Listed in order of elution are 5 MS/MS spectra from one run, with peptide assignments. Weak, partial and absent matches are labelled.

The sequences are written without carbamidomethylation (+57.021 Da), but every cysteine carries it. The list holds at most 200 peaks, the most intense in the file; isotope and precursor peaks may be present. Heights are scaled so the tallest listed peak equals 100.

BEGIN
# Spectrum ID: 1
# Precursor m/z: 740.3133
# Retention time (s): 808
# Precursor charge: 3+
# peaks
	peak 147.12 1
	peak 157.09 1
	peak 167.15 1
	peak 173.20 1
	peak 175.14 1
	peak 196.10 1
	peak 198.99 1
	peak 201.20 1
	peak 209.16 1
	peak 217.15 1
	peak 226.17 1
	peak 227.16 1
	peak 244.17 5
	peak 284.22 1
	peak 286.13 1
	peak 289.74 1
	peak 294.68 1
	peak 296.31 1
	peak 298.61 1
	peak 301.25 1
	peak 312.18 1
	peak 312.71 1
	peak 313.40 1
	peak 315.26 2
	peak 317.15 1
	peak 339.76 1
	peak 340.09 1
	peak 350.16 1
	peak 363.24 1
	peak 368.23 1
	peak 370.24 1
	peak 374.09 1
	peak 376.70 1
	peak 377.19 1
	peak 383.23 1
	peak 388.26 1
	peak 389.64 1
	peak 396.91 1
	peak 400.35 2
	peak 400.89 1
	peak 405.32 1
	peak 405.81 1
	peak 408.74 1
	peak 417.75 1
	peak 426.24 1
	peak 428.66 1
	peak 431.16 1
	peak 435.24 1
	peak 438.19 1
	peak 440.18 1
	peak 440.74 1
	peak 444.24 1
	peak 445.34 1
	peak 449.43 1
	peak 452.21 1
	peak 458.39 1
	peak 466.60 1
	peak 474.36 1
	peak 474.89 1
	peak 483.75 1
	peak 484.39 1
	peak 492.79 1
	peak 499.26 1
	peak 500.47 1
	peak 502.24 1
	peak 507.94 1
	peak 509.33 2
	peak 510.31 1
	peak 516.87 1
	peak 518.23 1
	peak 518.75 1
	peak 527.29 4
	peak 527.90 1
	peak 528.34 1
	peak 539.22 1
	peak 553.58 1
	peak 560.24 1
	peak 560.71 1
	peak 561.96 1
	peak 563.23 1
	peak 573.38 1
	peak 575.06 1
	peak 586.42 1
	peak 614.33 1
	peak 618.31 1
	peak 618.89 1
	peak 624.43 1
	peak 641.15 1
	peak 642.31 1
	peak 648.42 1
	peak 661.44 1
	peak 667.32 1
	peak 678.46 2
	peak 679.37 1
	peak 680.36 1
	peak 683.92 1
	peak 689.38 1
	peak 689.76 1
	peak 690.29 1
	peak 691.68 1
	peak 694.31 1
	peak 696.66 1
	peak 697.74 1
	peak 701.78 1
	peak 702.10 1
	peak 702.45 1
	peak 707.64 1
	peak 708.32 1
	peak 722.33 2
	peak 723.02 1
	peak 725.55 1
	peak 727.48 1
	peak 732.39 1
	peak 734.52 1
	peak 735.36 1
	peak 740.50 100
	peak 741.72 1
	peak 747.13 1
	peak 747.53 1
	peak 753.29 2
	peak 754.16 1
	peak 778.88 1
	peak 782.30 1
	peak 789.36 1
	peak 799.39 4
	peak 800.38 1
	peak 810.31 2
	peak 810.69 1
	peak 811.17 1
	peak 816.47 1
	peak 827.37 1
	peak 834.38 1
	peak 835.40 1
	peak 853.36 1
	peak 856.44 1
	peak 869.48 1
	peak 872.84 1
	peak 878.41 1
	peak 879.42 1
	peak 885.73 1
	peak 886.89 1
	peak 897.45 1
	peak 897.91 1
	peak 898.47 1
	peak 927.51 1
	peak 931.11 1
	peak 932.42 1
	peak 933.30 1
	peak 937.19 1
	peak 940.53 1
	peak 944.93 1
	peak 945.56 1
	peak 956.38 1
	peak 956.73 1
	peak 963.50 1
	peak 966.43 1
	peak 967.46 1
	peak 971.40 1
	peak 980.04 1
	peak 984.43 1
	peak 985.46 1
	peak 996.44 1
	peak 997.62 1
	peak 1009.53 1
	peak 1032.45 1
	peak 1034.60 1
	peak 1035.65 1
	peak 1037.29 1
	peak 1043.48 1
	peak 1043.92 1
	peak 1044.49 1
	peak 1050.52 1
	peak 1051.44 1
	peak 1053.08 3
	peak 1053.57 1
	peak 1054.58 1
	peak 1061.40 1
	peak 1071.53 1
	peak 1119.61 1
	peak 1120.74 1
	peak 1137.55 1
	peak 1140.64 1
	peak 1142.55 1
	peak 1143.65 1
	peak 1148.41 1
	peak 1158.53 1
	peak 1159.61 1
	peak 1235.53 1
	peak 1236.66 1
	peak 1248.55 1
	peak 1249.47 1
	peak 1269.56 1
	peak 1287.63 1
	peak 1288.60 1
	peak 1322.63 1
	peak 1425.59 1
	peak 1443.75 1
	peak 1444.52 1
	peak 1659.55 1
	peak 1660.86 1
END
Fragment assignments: 244.17 -> y2, 527.29 -> b5, 678.46 -> y6, 509.33 -> b5-18, 722.33 -> b15-98(2+), 315.26 -> y3, 753.29 -> b7, 810.31 -> b8, 226.17 -> y2-18, 147.12 -> y1, 1287.63 -> b13, 984.43 -> b10, 286.13 -> b2, 449.43 -> b9(2+), 834.38 -> y8-98, 897.45 -> b9, 963.50 -> y9-98, 879.42 -> b9-18, 679.37 -> y6+i, 452.21 -> y4, 932.42 -> y8, 754.16 -> b7+i, 1288.60 -> b13+i, 405.81 -> b8(2+), 1071.53 -> b11, 1269.56 -> b13-18, 492.79 -> b10(2+), 510.31 -> b5-18+i, 312.71 -> b6(2+), 618.31 -> y11(2+), 835.40 -> y8-98+i, 435.24 -> y4-17, 985.46 -> b10+i, 1158.53 -> b12, 1322.63 -> y12, 1050.52 -> y10-98, 933.30 -> y8+i, 827.37 -> y7-18, 1148.41 -> y10, 1137.55 -> y11-98, 440.18 -> b4, 1159.61 -> b12+i, 1061.40 -> y9, 1235.53 -> y11, 499.26 -> a5, 1051.44 -> y10-98+i, 624.43 -> b6
Proposed sequence: ERGPSPEGSSSSESS[Phospho]PEHAPK
Reliability: 98%
Also possible: none

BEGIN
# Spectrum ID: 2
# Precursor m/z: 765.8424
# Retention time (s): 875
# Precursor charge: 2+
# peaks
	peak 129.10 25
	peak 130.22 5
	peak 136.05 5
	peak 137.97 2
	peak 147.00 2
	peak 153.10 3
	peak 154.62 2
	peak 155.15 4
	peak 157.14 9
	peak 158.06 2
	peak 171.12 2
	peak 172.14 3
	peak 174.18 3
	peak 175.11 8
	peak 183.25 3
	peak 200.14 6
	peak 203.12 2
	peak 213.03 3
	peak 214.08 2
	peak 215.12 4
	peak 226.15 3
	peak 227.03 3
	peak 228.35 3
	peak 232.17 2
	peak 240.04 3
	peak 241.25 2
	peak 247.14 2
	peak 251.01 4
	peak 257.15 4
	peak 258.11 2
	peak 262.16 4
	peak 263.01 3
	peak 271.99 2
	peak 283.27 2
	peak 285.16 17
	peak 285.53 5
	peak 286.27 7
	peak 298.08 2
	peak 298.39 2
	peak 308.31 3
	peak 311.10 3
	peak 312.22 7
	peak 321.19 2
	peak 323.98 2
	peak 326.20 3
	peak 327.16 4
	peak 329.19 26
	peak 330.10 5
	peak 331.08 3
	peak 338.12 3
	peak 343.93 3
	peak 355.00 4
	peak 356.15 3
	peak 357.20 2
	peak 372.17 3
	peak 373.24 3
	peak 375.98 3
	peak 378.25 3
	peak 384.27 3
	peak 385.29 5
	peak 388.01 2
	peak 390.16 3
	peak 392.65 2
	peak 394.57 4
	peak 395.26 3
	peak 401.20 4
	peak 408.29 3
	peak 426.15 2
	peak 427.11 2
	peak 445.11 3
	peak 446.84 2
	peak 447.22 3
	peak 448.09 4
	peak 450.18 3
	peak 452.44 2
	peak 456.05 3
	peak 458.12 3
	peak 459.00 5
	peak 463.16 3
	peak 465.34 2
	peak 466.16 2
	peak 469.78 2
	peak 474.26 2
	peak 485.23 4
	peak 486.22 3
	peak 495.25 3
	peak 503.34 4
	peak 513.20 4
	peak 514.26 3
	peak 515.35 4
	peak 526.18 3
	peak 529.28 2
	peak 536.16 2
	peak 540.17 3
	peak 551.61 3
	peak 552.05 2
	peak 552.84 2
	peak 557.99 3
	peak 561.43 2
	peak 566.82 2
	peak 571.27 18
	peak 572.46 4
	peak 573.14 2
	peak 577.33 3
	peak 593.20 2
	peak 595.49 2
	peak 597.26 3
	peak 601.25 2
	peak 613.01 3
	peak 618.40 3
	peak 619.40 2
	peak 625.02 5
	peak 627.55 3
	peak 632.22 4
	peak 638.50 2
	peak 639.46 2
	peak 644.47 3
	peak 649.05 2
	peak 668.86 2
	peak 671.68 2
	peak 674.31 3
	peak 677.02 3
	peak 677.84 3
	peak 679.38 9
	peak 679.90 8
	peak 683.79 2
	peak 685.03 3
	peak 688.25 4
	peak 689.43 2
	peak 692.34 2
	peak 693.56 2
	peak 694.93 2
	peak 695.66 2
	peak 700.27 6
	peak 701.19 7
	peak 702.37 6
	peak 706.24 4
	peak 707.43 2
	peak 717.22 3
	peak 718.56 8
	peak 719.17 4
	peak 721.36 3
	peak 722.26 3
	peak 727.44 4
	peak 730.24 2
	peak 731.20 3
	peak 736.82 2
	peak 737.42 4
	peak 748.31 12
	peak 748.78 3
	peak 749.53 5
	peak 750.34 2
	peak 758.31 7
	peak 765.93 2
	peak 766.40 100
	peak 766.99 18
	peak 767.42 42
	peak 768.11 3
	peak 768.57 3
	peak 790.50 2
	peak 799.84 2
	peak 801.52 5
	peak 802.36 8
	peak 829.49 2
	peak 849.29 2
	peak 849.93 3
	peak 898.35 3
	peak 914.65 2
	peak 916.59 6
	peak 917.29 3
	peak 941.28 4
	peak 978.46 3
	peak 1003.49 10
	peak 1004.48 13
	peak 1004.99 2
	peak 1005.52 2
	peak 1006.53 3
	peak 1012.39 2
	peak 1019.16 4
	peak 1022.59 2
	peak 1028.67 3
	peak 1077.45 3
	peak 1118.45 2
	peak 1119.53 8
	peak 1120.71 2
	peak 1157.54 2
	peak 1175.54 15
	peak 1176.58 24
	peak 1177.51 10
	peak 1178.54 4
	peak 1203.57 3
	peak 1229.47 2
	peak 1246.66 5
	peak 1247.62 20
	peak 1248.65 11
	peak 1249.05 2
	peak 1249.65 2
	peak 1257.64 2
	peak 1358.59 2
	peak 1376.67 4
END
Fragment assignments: 329.19 -> y3, 129.10 -> a2, 571.27 -> y6, 285.16 -> b3, 1175.54 -> y12, 1003.49 -> y10, 157.14 -> b2, 175.11 -> y1, 312.22 -> y3-17, 700.27 -> y7, 257.15 -> a3, 572.46 -> y6+i, 215.12 -> y2-17, 395.26 -> b5-18, 597.26 -> b7-18, 514.26 -> y5, 1118.45 -> y11, 730.24 -> b8, 232.17 -> y2
Proposed sequence: GVQAGN[Deamidated]SDTEGGQPGR
Reliability: 90%
Also possible: GVQAGNSDTEGGQ[Deamidated]PGR (5%)

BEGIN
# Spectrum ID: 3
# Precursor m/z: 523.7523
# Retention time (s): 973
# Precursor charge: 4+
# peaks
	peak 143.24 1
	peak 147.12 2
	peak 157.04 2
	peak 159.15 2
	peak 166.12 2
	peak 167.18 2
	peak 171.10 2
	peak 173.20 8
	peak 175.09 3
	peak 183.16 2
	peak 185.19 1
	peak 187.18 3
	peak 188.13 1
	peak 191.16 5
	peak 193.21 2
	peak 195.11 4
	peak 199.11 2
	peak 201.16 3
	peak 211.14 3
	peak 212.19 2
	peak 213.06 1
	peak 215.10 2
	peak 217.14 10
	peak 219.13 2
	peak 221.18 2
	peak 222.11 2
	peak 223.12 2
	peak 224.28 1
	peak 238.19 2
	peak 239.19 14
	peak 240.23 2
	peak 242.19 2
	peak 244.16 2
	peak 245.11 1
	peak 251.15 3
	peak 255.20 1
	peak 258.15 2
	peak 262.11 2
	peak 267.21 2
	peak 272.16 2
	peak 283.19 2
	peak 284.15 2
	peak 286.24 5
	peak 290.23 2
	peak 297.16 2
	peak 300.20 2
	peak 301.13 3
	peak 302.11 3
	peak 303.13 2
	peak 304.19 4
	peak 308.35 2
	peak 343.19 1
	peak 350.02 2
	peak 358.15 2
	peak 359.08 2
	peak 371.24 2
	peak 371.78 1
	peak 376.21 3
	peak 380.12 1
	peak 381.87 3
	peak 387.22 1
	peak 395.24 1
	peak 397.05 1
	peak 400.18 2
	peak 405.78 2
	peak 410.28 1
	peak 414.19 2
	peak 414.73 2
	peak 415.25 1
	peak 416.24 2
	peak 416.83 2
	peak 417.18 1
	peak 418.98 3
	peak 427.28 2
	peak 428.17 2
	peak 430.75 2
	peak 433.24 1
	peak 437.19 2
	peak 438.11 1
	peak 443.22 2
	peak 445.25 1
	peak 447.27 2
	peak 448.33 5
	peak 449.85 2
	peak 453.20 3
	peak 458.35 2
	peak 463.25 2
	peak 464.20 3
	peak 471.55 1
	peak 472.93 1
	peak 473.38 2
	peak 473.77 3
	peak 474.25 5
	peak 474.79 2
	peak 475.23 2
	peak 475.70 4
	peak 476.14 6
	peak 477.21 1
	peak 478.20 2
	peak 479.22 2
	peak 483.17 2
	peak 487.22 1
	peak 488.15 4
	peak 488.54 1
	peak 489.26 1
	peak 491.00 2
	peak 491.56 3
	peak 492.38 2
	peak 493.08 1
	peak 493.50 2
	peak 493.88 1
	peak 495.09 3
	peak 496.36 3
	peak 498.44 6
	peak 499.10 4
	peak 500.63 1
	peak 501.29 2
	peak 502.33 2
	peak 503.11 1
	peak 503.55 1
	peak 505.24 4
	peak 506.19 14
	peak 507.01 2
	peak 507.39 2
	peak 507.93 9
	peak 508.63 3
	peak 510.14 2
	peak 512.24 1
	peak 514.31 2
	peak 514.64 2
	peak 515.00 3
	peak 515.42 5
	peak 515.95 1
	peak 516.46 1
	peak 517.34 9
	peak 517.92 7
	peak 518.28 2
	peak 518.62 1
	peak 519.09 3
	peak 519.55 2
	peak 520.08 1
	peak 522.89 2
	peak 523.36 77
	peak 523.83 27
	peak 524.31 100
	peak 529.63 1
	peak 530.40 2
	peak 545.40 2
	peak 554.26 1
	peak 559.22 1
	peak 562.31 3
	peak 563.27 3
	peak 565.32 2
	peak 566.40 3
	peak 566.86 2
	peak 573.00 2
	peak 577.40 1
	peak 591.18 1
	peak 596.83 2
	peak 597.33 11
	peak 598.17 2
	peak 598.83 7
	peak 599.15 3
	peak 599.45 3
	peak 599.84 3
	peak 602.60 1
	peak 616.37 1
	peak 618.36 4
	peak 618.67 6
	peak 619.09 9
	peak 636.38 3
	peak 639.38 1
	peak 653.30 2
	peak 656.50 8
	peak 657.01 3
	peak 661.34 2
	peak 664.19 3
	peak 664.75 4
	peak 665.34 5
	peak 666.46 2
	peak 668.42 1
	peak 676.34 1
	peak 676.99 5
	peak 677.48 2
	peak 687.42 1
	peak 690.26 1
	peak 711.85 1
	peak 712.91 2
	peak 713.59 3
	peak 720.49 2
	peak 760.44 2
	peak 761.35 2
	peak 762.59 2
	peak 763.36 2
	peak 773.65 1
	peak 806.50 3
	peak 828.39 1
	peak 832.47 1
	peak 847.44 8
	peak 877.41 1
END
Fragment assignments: 239.19 -> b2, 517.34 -> y10(2+), 656.50 -> y12(2+), 598.83 -> y11(2+), 618.67 -> y16(3+), 515.42 -> y4, 448.33 -> b7(2+), 505.24 -> b4, 175.09 -> y1, 376.21 -> b3, 272.16 -> y2
Proposed sequence: THHEM[Oxidation]KDYSGFAGVSRPR as its M+1 isotope
Reliability: 99%
Also possible: none

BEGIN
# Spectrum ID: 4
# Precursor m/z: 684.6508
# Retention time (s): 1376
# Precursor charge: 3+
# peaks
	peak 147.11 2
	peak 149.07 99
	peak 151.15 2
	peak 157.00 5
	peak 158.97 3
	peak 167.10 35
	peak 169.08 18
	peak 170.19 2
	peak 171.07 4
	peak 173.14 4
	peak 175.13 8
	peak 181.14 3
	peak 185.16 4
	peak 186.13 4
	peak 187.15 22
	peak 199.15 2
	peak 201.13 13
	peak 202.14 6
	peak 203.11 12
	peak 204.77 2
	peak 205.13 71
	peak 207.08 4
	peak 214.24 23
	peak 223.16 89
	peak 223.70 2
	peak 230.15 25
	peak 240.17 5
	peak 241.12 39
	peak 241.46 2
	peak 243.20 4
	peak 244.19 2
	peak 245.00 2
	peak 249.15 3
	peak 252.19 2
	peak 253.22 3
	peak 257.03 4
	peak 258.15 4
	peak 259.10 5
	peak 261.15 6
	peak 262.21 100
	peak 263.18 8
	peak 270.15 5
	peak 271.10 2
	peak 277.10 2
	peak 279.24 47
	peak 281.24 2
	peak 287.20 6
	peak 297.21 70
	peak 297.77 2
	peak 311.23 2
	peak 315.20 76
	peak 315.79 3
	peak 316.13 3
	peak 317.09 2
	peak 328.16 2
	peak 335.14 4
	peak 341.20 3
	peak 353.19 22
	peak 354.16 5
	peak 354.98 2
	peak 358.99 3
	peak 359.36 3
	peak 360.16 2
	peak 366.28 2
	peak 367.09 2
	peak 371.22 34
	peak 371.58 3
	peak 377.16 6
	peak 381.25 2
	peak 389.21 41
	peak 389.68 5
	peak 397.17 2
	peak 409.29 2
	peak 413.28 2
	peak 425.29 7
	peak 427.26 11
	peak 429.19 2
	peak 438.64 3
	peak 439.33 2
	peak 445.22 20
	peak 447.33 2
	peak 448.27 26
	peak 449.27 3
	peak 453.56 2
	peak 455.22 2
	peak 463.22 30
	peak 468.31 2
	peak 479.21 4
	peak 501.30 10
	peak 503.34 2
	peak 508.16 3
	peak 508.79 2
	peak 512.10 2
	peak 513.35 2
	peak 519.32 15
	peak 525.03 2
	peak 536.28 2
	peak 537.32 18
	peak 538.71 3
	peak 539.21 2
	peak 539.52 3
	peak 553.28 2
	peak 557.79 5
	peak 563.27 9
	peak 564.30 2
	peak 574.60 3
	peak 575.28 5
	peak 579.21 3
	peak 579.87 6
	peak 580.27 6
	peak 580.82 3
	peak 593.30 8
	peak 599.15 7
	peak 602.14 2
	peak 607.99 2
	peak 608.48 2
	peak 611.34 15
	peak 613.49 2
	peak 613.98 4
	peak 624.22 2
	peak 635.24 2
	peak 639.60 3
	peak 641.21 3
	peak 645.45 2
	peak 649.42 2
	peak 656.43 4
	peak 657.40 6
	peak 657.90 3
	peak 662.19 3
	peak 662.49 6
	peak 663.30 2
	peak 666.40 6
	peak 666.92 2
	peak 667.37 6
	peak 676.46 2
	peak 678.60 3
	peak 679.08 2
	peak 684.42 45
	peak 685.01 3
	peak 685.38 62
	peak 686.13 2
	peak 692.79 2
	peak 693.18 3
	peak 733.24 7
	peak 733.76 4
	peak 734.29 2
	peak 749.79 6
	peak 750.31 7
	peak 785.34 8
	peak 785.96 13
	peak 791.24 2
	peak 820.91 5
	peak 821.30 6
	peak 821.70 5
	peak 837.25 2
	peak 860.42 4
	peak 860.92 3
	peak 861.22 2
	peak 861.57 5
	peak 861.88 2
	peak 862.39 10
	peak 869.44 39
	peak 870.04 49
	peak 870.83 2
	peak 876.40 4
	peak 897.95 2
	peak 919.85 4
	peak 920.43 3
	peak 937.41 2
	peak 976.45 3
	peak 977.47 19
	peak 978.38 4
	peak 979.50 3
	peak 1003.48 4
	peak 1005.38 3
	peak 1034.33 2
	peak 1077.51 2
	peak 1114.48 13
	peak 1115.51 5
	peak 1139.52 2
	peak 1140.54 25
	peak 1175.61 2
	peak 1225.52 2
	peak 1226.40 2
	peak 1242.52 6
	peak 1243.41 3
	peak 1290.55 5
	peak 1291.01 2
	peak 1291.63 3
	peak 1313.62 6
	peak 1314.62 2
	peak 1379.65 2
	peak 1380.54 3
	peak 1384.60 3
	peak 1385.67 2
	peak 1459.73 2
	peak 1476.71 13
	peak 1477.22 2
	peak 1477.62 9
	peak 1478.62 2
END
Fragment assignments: 223.16 -> b6(2+), 445.22 -> b6, 977.47 -> b12, 427.26 -> b6-18, 862.39 -> b11, 175.13 -> y1, 1003.48 -> y8, 978.38 -> b12+i
Proposed sequence: VGSGGSSVSSGDASSSRHHHR as its M+1 isotope
Reliability: 40%
Also possible: none

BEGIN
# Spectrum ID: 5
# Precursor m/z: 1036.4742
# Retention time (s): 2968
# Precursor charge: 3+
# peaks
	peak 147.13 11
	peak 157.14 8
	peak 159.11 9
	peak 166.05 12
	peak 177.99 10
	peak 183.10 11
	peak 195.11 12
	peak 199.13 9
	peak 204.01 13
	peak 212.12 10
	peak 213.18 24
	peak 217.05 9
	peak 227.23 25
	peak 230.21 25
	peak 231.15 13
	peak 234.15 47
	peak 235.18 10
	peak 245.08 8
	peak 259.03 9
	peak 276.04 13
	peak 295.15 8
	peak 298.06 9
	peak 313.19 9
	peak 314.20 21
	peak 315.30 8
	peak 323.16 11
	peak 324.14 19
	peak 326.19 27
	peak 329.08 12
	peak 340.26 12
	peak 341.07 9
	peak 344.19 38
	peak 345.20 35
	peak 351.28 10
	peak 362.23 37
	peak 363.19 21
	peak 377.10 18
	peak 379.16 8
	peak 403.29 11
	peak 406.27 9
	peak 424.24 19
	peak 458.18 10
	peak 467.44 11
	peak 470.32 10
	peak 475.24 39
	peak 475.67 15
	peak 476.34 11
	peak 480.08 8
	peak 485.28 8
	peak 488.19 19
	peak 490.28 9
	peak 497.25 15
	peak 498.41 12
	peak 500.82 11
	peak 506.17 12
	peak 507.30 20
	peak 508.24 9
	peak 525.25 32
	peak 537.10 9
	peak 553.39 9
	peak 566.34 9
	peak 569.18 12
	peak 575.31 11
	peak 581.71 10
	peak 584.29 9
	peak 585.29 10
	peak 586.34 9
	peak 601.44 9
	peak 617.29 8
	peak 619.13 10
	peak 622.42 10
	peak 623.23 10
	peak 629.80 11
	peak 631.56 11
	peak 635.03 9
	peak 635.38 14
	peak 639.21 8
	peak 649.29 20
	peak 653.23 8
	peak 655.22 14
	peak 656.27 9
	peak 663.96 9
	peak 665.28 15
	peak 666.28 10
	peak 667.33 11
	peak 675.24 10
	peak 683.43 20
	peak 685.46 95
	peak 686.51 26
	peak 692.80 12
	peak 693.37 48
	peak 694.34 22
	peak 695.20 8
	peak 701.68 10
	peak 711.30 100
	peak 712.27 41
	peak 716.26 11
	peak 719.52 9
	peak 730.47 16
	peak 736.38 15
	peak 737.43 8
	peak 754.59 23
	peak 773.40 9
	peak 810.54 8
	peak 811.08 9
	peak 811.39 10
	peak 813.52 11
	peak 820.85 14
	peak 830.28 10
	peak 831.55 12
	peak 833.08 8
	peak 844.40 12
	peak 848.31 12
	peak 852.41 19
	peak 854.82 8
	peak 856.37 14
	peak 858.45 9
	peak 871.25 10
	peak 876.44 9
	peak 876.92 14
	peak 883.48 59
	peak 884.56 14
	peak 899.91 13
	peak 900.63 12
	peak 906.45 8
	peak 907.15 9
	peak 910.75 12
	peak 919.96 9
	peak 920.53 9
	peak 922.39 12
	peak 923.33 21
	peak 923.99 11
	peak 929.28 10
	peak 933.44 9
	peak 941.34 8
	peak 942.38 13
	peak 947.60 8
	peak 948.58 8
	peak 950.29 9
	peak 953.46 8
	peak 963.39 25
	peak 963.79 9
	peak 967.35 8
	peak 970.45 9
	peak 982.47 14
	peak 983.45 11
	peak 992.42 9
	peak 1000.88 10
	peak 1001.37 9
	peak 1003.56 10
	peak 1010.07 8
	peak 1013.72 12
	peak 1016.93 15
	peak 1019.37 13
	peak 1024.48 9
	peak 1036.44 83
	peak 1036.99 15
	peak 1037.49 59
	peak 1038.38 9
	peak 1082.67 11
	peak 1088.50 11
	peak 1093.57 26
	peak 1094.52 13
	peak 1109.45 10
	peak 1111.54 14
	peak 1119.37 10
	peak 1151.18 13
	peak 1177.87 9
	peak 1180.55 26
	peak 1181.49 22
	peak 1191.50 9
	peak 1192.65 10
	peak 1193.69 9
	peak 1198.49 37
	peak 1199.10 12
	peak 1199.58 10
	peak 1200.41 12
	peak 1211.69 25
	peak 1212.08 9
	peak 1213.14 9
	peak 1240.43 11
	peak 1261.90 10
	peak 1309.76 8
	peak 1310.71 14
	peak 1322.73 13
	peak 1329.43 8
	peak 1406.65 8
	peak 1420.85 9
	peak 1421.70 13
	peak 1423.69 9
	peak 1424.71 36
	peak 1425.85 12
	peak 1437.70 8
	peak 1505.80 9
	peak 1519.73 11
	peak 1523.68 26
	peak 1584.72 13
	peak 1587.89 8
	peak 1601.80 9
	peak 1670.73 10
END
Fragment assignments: 711.30 -> b6, 685.46 -> y6, 883.48 -> y8-98, 693.37 -> b6-18, 234.15 -> y2, 712.27 -> b6+i, 475.24 -> y4, 344.19 -> y3-18, 1198.49 -> b11, 362.23 -> y3, 1424.71 -> b13, 525.25 -> b5, 686.51 -> y6+i, 1523.68 -> b14, 1180.55 -> b11-18, 1211.69 -> y11-98 or b22-98(2+), 923.33 -> b8, 852.41 -> y7, 424.24 -> b4, 1111.54 -> b10, 884.56 -> y8-98+i, 1584.72 -> y13, 899.91 -> b16(2+), 1199.10 -> y21(2+), 195.11 -> b2, 1425.85 -> b13+i, 147.13 -> y1, 1670.73 -> b15, 1024.48 -> b9, 159.11 -> W immonium, 907.15 -> y15(2+), 1437.70 -> y12
Proposed sequence: GHTQTWPDTSSPEVM[Oxidation]QTQVES[Phospho]PLLQSK
Reliability: 99%
Also possible: none

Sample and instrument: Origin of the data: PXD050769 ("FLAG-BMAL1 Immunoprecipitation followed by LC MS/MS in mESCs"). The sample material stems from Mus musculus. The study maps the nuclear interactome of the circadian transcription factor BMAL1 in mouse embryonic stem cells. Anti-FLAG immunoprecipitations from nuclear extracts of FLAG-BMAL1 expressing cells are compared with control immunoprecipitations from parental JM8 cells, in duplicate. The protease here was trypsin. Instrument used: LTQ Orbitrap. Fragmentation used: HCD. Low-resolution MS/MS; allow 0.5 m/z on fragment masses.